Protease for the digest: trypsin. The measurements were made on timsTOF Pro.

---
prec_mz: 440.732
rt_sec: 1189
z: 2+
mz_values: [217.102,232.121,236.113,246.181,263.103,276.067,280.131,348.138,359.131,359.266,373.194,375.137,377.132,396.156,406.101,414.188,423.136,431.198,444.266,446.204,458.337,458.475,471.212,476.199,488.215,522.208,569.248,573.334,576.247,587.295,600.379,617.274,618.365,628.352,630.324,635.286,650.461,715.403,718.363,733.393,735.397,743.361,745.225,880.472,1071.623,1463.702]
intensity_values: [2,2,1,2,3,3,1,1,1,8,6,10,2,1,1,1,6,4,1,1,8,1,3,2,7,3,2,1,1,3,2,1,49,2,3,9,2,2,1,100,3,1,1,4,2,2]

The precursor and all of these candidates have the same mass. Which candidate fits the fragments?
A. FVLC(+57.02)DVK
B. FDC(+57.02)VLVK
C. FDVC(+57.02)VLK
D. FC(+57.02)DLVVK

B - FDC(+57.02)VLVK. Matches among the b and y ions: 3 for A, 9 for B, 5 for C and 5 for D.

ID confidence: 99%
What each peak is:
733.393  y6
618.365  y5
375.137  internal DC(+57.02)V
635.286  b5
359.266  y3
458.337  y4
488.215  internal DC(+57.02)VL
373.194  internal C(+57.02)VL
423.136  b3
276.067  internal DC(+57.02)
522.208  b4
263.103  b2
246.181  y2
617.274  b5-H2O